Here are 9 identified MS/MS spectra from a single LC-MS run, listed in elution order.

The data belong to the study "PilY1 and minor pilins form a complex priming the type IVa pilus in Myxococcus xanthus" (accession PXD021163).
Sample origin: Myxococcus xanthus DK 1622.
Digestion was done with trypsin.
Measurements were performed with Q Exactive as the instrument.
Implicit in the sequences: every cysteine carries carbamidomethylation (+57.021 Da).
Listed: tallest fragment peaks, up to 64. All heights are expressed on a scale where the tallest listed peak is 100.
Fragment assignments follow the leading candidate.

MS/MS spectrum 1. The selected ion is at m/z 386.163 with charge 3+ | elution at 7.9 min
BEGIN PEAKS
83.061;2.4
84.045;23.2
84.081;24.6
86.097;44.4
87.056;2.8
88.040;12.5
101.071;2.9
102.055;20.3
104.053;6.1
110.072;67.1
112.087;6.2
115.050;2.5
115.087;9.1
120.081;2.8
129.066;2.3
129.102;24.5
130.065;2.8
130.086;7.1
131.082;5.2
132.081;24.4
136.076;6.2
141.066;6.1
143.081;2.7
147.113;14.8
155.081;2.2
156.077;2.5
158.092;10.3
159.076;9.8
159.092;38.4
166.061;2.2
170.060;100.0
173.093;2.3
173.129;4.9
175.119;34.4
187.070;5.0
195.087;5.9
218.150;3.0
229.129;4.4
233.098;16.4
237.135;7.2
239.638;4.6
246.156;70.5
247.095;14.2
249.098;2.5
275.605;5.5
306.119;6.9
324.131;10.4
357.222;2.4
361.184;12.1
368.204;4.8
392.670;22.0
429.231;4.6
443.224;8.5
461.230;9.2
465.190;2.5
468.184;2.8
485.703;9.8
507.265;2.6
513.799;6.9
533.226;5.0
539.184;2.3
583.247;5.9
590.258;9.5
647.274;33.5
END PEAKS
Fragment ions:
175.12  y1 +R
246.16  y2 +A
361.18  y3 +D
533.23  y5 +GD
590.26  y6 +G
647.27  y7 +G
392.67  y8++ +H
485.70  y10++ +GE
158.09  y1-NH3
229.13  y2-NH3
306.12  int GEH-H2O
324.13  int GEH
84.05  immonium E-H2O
88.04  immonium D
102.06  immonium E
110.07  immonium H
112.09  immonium R-NH3
159.09  immonium W
Rank 1: WGEHGGGDDAR
ID confidence: very strong
Elemental formula: C47H65N17O18 | Taxon: Myxococcus xanthus | Order not shown by the fragments: G2-E3, G7-D8

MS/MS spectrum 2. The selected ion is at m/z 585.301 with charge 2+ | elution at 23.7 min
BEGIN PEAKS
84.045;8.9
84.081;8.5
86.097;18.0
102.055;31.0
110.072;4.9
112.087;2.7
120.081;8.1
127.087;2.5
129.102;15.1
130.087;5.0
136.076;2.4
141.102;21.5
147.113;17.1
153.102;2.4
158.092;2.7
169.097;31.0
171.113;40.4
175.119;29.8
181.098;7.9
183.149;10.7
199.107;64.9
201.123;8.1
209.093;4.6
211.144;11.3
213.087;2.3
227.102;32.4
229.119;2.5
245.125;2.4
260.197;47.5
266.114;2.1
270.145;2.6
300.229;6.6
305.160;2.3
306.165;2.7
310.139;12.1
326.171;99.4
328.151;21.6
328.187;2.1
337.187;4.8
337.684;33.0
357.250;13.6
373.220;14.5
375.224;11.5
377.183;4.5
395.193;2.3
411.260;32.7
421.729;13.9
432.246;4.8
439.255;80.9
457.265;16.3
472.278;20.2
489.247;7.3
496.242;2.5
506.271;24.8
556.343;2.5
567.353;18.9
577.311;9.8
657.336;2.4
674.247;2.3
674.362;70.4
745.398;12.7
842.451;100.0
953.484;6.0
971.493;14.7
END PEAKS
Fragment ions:
175.12  y1 +R
506.27  y4 +PAY
577.31  y5 +A
674.36  y6 +P
337.68  y6++
745.40  y7 +A
842.45  y8 +P
421.73  y8++
971.49  y9 +E
199.11  b2 +TP
328.15  b3 +E
496.24  b5 +PA
158.09  y1-NH3
489.25  y4-NH3
657.34  y6-NH3
953.48  y9-H2O
181.10  b2-H2O
310.14  b3-H2O
171.11  a2
141.10  int PA-CO
169.10  int PA
209.09  int PE-H2O
227.10  int PE
337.19  int PAPA
395.19  int PEPA
84.05  immonium E-H2O
102.06  immonium E
112.09  immonium R-NH3
136.08  immonium Y
Rank 1: TPEPAPAPAYR
ID confidence: very strong
Elemental formula: C53H80N14O16 | Taxon: Myxococcus xanthus | Order not shown by the fragments: T1-P2, P8-Y10

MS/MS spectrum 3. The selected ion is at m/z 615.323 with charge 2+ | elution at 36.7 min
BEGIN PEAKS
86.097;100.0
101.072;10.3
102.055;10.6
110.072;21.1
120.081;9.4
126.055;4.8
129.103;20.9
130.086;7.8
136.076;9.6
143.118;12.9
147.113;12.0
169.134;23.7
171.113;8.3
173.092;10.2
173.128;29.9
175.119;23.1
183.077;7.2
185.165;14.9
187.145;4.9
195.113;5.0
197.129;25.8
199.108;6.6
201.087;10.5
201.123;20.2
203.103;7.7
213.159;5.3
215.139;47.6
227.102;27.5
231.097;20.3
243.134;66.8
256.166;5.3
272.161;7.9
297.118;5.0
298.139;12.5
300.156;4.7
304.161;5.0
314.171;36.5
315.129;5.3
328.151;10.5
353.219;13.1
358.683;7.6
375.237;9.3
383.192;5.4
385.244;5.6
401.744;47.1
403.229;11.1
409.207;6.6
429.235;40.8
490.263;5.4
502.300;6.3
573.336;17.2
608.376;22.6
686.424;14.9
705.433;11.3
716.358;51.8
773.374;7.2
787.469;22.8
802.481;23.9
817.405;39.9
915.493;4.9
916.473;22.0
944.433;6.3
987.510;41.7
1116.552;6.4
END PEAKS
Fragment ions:
175.12  y1 +R
375.24  y3 +VT
490.26  y4 +D
716.36  y6 +PE
358.68  y6++
817.41  y7 +T
409.21  y7++
916.47  y8 +V
987.51  y9 +A
1116.55  y10 +E
243.13  b2 +IE
314.17  b3 +A
215.14  a2
143.12  int AV-CO
171.11  int AV
173.09  int EA-CO
173.13  int VT-CO
183.08  int EA-H2O
199.11  int TP
201.09  int EA
201.12  int VT
227.10  int PE
272.16  int AVT
300.16  int EAV
328.15  int TPE
86.10  immonium L/I
102.06  immonium E
Rank 1: IEAVTPEDVTR
ID confidence: very strong
Elemental formula: C52H88N14O20 | Taxon: Myxococcus xanthus | Order not shown by the fragments: P6-E7, V9-T10

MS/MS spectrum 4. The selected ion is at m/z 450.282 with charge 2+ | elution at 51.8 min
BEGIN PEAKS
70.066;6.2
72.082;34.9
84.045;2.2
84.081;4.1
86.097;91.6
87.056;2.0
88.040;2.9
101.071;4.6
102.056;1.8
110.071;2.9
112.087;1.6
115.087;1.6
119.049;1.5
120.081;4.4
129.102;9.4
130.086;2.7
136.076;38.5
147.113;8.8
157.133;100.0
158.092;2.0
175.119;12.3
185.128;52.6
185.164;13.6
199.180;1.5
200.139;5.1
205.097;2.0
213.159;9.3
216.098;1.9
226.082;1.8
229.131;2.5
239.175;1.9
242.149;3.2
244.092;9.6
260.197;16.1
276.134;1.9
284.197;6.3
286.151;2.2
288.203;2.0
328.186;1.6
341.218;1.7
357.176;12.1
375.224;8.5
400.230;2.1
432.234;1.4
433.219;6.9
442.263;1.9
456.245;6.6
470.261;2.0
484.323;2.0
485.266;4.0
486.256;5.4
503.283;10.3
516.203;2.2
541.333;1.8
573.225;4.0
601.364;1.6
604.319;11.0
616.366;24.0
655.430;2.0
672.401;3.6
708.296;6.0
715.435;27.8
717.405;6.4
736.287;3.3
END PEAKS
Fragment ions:
147.11  y1 +K
260.20  y2 +L
375.22  y3 +D
503.28  y4 +Q
616.37  y5 +L
715.44  y6 +V
185.13  b2 +AL
284.20  b3 +V
129.10  y1-H2O
130.09  y1-NH3
485.27  y4-H2O
486.26  y4-NH3
157.13  a2
185.16  int LV-CO
213.16  int LV
216.10  int QD-CO
242.15  int LQ
244.09  int QD
341.22  int VLQ
357.18  int LQD
456.25  int VLQD
470.26  int LQDL
72.08  immonium V
84.05  immonium Q-NH3
84.08  immonium K-NH3
86.10  immonium L/I
88.04  immonium D
101.07  immonium Q
Rank 1: ALVLQDLK
ID confidence: very strong
Elemental formula: C41H74N10O12 | Taxon: Myxococcus xanthus | Order not shown by the fragments: A1-L2

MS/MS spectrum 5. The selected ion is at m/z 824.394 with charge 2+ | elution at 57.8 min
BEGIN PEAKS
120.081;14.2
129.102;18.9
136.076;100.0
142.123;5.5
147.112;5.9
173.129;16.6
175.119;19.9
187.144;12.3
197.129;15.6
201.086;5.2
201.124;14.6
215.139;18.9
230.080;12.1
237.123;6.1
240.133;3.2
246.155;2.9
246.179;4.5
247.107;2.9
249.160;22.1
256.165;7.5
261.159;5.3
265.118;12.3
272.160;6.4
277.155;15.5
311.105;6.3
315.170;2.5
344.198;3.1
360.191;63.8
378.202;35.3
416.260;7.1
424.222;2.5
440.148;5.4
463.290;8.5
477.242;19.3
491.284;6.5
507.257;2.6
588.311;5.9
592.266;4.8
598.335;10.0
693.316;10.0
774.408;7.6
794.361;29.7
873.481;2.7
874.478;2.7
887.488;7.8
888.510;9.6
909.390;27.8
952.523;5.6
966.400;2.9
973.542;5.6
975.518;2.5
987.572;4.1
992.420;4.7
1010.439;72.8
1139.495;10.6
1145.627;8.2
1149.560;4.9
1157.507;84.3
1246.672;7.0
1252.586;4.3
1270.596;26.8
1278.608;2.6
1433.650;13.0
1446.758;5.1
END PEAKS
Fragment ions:
175.12  y1 +R
477.24  y4 +NST
592.27  y5 +D
693.32  y6 +T
794.36  y7 +T
909.39  y8 +D
1010.44  y9 +T
1157.51  y10 +F
1270.60  y11 +L
1433.65  y12 +Y
215.14  b2 +LT
378.20  b3 +Y
491.28  b4 +L
992.42  y9-H2O
1139.50  y10-H2O
1252.59  y11-H2O
197.13  b2-H2O
360.19  b3-H2O
187.14  a2
463.29  a4
237.12  int TY-CO
247.11  int TY-H2O
249.16  int YL-CO
261.16  int LF
265.12  int TY
277.16  int YL
424.22  int YLF
120.08  immonium F
136.08  immonium Y
Rank 1: LTYLFTDTTDNSTR
ID confidence: very strong
Elemental formula: C71H110N18O27 | Taxon: Myxococcus xanthus | Order not shown by the fragments: L1-T2, N11-T13

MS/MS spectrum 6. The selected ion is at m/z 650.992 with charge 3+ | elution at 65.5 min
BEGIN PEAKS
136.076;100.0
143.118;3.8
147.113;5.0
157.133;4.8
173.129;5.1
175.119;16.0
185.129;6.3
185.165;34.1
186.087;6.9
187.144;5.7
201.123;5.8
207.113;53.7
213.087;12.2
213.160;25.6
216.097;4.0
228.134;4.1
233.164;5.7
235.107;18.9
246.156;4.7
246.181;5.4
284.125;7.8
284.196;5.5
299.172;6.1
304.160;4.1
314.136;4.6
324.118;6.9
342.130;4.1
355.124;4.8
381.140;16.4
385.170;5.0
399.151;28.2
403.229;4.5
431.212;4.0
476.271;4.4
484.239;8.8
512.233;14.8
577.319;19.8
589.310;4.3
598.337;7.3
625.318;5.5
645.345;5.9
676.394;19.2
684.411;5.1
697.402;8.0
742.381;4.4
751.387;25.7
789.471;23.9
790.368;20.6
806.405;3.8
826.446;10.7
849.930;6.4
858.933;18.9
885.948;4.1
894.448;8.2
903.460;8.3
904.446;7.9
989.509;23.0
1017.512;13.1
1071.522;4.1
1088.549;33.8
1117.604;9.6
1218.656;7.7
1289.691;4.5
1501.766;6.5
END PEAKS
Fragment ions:
175.12  y1 +R
598.34  y4 +FLY
697.40  y5 +V
826.45  y6 +E
989.51  y7 +Y
1117.60  y8 +K
1218.66  y9 +T
1289.69  y10 +A
645.35  y10++
1501.77  y12 +PD
751.39  y12++
858.93  y15++ +GGT
894.45  y16++ +A
235.11  b2 +YA
742.38  y12-H2O++
849.93  y15-H2O++
207.11  a2
186.09  int AGG
213.09  int PD
216.10  int GGT
284.13  int PDA
314.14  int TPD
385.17  int TPDA
136.08  immonium Y
Rank 1: YAGGTPDATKYEVFLYR
ID confidence: very strong
Elemental formula: C91H131N21O27 | Taxon: Myxococcus xanthus | Order not shown by the fragments: G3-T5, P6-D7, F14-Y16
Likely interfering peptide: VLANLNSWVER/2 at m/z 650.85, with b2 213.16, b3 284.20, y2 304.16, y3 403.23, y4 589.31, y8 1017.51, y9 1088.55

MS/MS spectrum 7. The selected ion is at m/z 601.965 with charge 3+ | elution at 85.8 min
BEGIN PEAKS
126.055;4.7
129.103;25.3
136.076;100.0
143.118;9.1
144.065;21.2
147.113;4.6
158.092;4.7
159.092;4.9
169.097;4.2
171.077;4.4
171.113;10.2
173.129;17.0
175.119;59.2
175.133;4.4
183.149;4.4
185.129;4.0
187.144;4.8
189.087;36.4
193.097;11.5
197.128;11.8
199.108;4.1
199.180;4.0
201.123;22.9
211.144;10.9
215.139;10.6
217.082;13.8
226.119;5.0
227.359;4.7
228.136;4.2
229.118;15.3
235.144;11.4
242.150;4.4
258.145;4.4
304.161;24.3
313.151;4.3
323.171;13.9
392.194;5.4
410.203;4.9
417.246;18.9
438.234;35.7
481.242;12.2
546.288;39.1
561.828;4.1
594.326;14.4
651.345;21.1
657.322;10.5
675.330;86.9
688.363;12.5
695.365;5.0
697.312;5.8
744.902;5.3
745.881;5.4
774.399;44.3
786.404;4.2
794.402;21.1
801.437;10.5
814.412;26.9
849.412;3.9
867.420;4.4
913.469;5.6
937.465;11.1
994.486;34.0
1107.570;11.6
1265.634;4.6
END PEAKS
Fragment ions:
175.12  y1 +R
304.16  y2 +E
417.25  y3 +L
546.29  y4 +E
675.33  y5 +E
774.40  y6 +V
937.47  y7 +Y
994.49  y8 +G
1107.57  y9 +L
1265.63  y11 +SA
745.88  y13++ +PQ
794.40  y14++ +P
217.08  b2 +DT
697.31  b7
867.42  b9 +LG
158.09  y1-NH3
657.32  y5-H2O
849.41  b9-H2O
189.09  a2
143.12  int LG-CO
171.11  int LG
185.13  int AL
199.11  int TP
201.12  int VE-CO
226.12  int PQ
229.12  int VE
242.15  int ALG
313.15  int PQS
323.17  int PPQ
410.20  int PPQS
481.24  int PPQSA
594.33  int PPQSAL
136.08  immonium Y
Rank 1: DTPPQSALGYVEELER
ID confidence: very strong
Elemental formula: C78H122N20O29 | Taxon: Myxococcus xanthus | Order not shown by the fragments: D1-T2, P4-Q5, S6-A7

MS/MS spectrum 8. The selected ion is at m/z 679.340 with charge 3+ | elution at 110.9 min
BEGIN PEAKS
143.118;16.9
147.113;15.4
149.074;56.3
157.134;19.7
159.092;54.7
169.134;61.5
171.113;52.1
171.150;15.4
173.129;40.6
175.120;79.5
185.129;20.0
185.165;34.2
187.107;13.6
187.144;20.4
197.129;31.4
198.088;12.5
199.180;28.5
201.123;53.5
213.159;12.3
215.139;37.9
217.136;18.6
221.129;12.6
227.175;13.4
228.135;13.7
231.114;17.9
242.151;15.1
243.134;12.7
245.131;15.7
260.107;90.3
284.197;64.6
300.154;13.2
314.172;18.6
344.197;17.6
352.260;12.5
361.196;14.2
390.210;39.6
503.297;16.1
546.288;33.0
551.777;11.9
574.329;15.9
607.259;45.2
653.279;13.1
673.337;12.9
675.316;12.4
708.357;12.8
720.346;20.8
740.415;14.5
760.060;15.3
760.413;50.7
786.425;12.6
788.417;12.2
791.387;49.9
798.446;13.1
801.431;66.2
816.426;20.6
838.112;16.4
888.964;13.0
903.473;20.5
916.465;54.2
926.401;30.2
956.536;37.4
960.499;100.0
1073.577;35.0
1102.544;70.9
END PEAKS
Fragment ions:
175.12  y1 +R
801.43  y7
916.47  y8 +D
1102.54  y9 +W
551.78  y9++
708.36  y12++ +AEI
888.96  y15++ +FTL
260.11  b2 +MQ
675.32  b6-NH3
673.34  prec-H2O+++
314.17  int LAE
159.09  immonium W
Rank 1: MQFTLAEIWDHTGLFAR
ID confidence: strong
Elemental formula: C94H138N24O25S | Taxon: Myxococcus xanthus | Order not shown by the fragments: M1-Q2, F3-L5, A6-I8, H11-A16

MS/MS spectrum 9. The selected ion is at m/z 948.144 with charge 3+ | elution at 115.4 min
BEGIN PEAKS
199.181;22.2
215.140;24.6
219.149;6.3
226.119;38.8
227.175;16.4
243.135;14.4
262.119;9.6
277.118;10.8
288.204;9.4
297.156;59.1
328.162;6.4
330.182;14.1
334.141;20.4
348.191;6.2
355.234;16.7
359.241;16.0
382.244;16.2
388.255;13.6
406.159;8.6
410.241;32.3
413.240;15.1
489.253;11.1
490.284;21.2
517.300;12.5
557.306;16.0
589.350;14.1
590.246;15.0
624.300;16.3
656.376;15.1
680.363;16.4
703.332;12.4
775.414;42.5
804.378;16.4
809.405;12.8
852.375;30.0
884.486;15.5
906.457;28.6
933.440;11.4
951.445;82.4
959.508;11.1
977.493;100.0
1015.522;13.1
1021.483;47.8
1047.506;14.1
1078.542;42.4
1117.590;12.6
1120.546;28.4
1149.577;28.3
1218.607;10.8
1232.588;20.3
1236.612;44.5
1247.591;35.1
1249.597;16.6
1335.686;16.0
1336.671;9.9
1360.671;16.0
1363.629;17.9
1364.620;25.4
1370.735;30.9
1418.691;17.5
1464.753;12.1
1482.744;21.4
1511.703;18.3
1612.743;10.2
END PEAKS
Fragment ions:
388.26  y3 +LQK
517.30  y4 +E
680.36  y5 +Y
809.41  y6 +E
977.49  y8 +PA
489.25  y8++
1078.54  y9 +T
1149.58  y10 +A
1236.61  y11 +S
1335.69  y12 +V
1482.74  y13 +F
334.14  b3 +FGE
852.38  b7
951.45  b8 +V
1247.59  b11 +PQA
1360.67  b12 +I
1218.61  y11-H2O
1464.75  y13-H2O
933.44  b8-H2O
297.16  int PQA
406.16  int EFE
410.24  int PQAI
557.31  int PQAIF
590.25  int PAEYE
656.38  int PQAIFV
703.33  int PAEYEL
Rank 1: FGEFEELVPQAIFVSATPAEYELQK
ID confidence: very strong
Elemental formula: C133H196N28O41 | Taxon: Myxococcus xanthus | Order not shown by the fragments: F1-E3, F4-L7, P9-A11, P18-A19, L23-K25
Likely interfering peptide: LIQAQSTAAMLTTFNEVDMGEVMALR/3 at m/z 947.47, with b2 227.18, y2 288.20, b3 355.23, y3 359.24, y4 490.28, y5 589.35, y7 775.41, b9 884.49, y8 906.46, b10 1015.52, y9 1021.48, y10 1120.55, y11 1249.60, y12 1363.63